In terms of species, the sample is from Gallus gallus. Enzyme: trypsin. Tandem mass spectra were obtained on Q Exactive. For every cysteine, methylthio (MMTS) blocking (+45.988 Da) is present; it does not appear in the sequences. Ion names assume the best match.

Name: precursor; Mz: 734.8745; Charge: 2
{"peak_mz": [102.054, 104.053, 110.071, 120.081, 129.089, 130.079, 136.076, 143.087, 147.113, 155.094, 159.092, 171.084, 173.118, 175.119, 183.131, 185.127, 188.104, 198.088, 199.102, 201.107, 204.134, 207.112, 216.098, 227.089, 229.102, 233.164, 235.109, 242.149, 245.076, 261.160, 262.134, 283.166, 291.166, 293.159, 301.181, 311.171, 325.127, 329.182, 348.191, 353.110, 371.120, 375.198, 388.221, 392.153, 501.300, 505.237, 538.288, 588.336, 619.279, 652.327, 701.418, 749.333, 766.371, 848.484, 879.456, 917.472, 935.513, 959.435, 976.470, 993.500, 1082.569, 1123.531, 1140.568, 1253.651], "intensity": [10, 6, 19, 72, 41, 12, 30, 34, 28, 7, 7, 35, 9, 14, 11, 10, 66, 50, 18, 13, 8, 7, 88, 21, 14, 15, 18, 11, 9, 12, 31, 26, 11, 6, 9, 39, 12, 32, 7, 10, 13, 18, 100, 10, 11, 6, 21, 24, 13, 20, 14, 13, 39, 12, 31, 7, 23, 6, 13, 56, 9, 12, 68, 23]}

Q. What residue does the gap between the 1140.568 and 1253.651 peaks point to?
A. Gap: 113.083 | Match: leucine or isoleucine (L/I) | Residue mass: 113.084

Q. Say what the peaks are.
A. 147.113 y1 +K, 538.288 y4 +YLD, 652.327 y5 +N, 766.371 y6 +N, 879.456 y7 +L, 993.500 y8 +N, 1140.568 y9 +F, 1253.651 y10 +L, 216.098 b2 +NT, 329.182 b3 +L, 976.470 y8-NH3, 198.088 b2-H2O, 311.171 b3-H2O, 188.104 a2, 233.164 internal LF-CO, 261.160 internal LF, 392.153 internal NNY, 505.237 internal LNNY, 120.081 imm F, 136.076 imm Y

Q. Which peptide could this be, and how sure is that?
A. NTLFNLNNYLDK, 99%
Likely co-fragmented peptide: EDGSFSFLSLPSGK [z=2] - 204.134 y2, 245.076 b2, 291.166 y3, 388.221 y4, 501.300 y5, 588.336 y6, 701.418 y7, 848.484 y8